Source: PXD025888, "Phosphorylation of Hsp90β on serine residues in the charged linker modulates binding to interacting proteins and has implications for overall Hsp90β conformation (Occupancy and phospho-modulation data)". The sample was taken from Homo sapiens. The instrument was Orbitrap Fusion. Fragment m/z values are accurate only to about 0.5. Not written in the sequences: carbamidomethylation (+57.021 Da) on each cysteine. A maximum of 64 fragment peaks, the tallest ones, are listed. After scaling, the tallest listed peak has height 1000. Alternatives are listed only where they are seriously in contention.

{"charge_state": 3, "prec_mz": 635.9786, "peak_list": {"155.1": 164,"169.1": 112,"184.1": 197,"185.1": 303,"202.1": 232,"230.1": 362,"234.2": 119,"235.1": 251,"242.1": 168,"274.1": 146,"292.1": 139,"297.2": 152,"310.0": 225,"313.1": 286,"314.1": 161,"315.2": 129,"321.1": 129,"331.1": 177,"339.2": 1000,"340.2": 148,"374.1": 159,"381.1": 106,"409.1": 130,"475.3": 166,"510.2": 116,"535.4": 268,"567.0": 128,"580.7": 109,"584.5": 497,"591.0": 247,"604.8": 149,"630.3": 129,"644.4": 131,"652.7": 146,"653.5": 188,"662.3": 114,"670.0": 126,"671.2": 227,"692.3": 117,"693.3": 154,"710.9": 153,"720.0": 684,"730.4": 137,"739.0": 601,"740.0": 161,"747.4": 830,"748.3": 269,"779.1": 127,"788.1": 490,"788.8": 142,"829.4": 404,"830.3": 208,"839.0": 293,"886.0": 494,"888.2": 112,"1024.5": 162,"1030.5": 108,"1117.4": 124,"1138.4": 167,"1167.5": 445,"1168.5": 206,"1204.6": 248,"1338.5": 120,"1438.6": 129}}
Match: NDTVGDHPAQMQHK(+8.01)PSK(+8.01), probability 0.99
Chemical formula: C66[13C]12H124N22[15N]4O27S
Monoisotopic mass: 1904.9134 Da
Bond coverage: 9 of 16
Protein match: Consortin (CNST, Q6PJW8)
Organism: Homo sapiens
Stretches of unproven order: N1-D2, G5-D6, P8-H13
Peak labels:
339.2  y3+
739.0  y13++
584.5  y10++
788.1  y14++
1167.5  y10+
230.1  b2+
839.0  y15++
313.1  b3-H2O+
202.1  a2+
1168.5  y10+ isotope
331.1  b3+
242.1  y2+
475.3  y4+
155.1  y1+
652.7  y11++
321.1  y3-H2O+